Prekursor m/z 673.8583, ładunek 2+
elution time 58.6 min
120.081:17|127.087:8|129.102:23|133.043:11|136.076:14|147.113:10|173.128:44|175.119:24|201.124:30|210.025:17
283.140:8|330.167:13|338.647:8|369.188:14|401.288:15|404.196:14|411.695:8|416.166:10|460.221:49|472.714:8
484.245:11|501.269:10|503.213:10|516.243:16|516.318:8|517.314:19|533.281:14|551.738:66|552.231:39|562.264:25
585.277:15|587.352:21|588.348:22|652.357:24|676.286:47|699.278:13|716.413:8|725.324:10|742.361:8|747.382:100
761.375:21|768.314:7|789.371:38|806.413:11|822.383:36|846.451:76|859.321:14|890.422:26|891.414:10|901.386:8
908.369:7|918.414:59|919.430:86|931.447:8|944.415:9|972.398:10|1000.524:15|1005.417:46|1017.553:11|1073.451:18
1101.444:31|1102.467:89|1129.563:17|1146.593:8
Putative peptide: SLEK[Carbamyl]VC[Carbamidomethyl]ADLIR, 0.90
Chemical formula: C56H99N17O19S | Calculated mass: 1345.7024 Da | Bond coverage: 8 of 10 | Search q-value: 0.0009 | Protein match: Small ribosomal subunit protein uS10 (Rps20, P60867) | Species: Mus musculus | Stretches of unproven order: S1-L2
Peak assignments: imm(C(cam)) at 133.043 | a2 at 173.128 | y1 at 175.119 | b2 at 201.124 | b3 at 330.167 | y3 at 401.288 | b4-NH3 at 484.245 | b4 at 501.269 | y4 at 516.318 | y5 at 587.352 | b6-H2O at 742.361 | y6 at 747.382 | y7 at 846.451 | y8-NH3 at 1000.524 | y8 at 1017.553 | y9-NH3 at 1129.563 | y9 at 1146.593

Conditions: The sample analysed here came from Mus musculus. Recorded for this sample: material: kidney; time: adult; extract: 80S ribosome (monosome) proteins. Protein digestion was performed with trypsin. Instrument: Orbitrap Fusion Lumos, HCD.